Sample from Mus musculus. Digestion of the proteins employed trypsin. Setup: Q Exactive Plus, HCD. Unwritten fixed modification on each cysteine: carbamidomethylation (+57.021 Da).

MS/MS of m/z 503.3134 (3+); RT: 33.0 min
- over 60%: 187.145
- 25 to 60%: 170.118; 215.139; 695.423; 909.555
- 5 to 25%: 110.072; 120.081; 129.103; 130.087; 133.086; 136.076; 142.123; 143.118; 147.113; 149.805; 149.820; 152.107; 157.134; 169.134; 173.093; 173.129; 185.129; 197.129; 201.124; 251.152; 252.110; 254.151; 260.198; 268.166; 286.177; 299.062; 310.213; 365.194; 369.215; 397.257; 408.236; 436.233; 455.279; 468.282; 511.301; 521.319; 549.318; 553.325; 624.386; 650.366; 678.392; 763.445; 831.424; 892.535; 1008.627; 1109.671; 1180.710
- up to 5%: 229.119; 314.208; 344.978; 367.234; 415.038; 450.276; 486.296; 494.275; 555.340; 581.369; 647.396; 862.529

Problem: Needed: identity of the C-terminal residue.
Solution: Lysine [K].

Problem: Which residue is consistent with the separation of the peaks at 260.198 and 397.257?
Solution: With a residue mass of 137.059, histidine (H) matches the gap of 137.059.

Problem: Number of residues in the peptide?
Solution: Residue count: 13.

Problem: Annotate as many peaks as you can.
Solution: 110.072 -> H immonium | 129.103 -> y1-H2O | 130.087 -> y1-NH3 | 147.113 -> y1 | 157.134 -> internal LA-CO | 173.093 -> internal AT | 173.129 -> internal TV-CO | 185.129 -> internal LA | 187.145 -> a2 | 197.129 -> b2-H2O | 201.124 -> internal TV | 215.139 -> b2 | 251.152 -> internal HL | 252.110 -> internal NH | 260.198 -> y2 | 286.177 -> internal K[hydroxyisobutyryl]A | 310.213 -> b3-H2O | 314.208 -> internal VK[hydroxyisobutyryl] | 365.194 -> internal LNH | 397.257 -> y3 | 436.233 -> internal ALNH | 455.279 -> y7++ | 486.296 -> internal ATVK[hydroxyisobutyryl] | 494.275 -> y4-NH3 | 511.301 -> y4 | 555.340 -> y9++ | 581.369 -> b6-H2O | 624.386 -> y5 | 647.396 -> y11++ | 678.392 -> y6-NH3 | 695.423 -> y6 | 892.535 -> y7-NH3 | 909.555 -> y7 | 1008.627 -> y8 | 1109.671 -> y9 | 1180.710 -> y10

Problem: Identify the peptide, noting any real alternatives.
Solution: ITLATVK[hydroxyisobutyryl]ALNHLK [0.90]

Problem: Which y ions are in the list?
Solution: y1, y2, y3, y4, y5, y6, y7, y8, y9, y10 and y11.

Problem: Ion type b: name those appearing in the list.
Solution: b2.

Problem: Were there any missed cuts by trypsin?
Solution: None present.